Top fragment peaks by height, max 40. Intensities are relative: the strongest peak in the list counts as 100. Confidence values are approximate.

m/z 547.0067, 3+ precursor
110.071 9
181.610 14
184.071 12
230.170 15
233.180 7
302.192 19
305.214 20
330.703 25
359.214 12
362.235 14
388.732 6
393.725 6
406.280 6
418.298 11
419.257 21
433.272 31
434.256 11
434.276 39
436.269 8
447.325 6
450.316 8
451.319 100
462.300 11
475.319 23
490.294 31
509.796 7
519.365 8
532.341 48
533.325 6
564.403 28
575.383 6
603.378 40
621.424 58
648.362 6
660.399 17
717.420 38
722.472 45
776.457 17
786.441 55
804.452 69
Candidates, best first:
1. [TMTpro]-GIGAGGSITGLK[TMTpro], 0.99
Chemical formula: C60[13C]14H129N15[15N]4O21; Theoretical neutral mass: 1637.9962 Da; Error: +1.3 ppm; Backbone bonds with an ion: 11 of 11; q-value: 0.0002; Organism: Homo sapiens; Neutral mass: 1637.998 Da; Residues the ladder does not order: none
Fragment annotation:
| m/z | ion |
|---|---|
| 451.319 | y1 |
| 564.403 | y2 |
| 621.424 | y3 |
| 722.472 | y4 |
| 362.235 | b1 |
| 475.319 | b2 |
| 532.341 | b3 |
| 603.378 | b4 |
| 660.399 | b5 |
| 717.420 | b6 |
| 804.452 | b7 |
| 786.441 | b7-H2O |
| 447.325 | a2 |
| 575.383 | a4 |
| 776.457 | a7 |
| 305.214 | cleaved tag |

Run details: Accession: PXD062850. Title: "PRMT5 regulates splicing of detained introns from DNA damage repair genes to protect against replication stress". Species: Homo sapiens. Sample details: material: Merkel cell carcinoma cells. The proteins were cleaved with trypsin. Spectra were acquired by HCD fragmentation; the instrument was Orbitrap Eclipse.